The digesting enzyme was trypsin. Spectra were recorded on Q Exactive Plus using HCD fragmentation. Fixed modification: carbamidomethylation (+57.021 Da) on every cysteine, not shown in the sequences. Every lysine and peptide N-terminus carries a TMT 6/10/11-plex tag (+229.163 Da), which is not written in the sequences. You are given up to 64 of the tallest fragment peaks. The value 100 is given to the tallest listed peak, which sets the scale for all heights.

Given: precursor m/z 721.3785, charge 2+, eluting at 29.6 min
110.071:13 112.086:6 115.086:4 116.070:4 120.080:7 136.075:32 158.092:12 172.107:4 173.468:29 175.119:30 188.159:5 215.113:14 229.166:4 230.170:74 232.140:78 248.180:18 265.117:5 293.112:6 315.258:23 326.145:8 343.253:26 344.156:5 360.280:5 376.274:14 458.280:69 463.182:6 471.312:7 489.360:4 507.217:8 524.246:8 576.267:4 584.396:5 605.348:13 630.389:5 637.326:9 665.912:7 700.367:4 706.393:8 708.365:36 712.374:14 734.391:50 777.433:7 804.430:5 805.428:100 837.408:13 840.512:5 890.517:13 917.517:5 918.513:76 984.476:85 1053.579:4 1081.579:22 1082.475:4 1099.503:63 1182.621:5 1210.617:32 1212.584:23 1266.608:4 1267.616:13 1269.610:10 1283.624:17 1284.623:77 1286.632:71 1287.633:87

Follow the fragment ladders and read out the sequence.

The neutral mass calculated from the precursor m/z 721.3785 and charge 2+ is 1440.742 Da.

From the C-terminus, the y series, with water plus one proton (19.018) as its origin:
y1 175.119: +156.101 = R
y2 232.140: +57.021 = G
y4 524.246: +292.106 = tentatively E + Y, order unknown
y5 637.326: +113.080 = L/I
y6 708.365: +71.039 = A
y7 837.408: +129.043 = E
y8 984.476: +147.068 = F
y9 1099.503: +115.027 = D
Whole peptide (MH+) minus the last y ion: 342.25 = L/I with the terminal +229.16

b series (read from the N-terminus; start 1.007, a proton):
b1 343.253: +342.246 = L/I with the terminal +229.16
b2 458.280: +115.027 = D
b3 605.348: +147.068 = F
b4 734.391: +129.043 = E
b5 805.428: +71.037 = A
b6 918.513: +113.085 = L/I
b7 1081.579: +163.066 = Y
b8 1210.617: +129.038 = E
Last b -> MH+ - H2O (whole peptide): 213.12 = tentatively G + R, or N + V, order unknown

The peptide IDFEAIYEGR is the match, with a theoretical mass of 1440.745 Da. Telling L from I takes more than these masses.

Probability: 99%
Annotated peaks:
- imm(R-NH3), 112.086
- imm(F), 120.080
- imm(Y), 136.075
- y1-NH3+, 158.092
- y1+, 175.119
- y2-NH3+, 215.113
- intact tag, 230.170
- y2+, 232.140
- internal YE-CO, 265.117
- internal YE, 293.112
- a1+, 315.258
- b1+, 343.253
- y3-NH3+, 344.156
- b2+, 458.280
- internal DFEA, 463.182
- y4-NH3+, 507.217
- y4+, 524.246
- b3+, 605.348
- y5+, 637.326
- a4+, 706.393
- y6+, 708.365
- p-H2O++, 712.374
- b4+, 734.391
- a5+, 777.433
- b5+, 805.428
- y7+, 837.408
- a6+, 890.517
- b6+, 918.513
- y8+, 984.476
- a7+, 1053.579
- b7+, 1081.579
- y9-NH3+, 1082.475
- y9+, 1099.503
- a8+, 1182.621
- b8+, 1210.617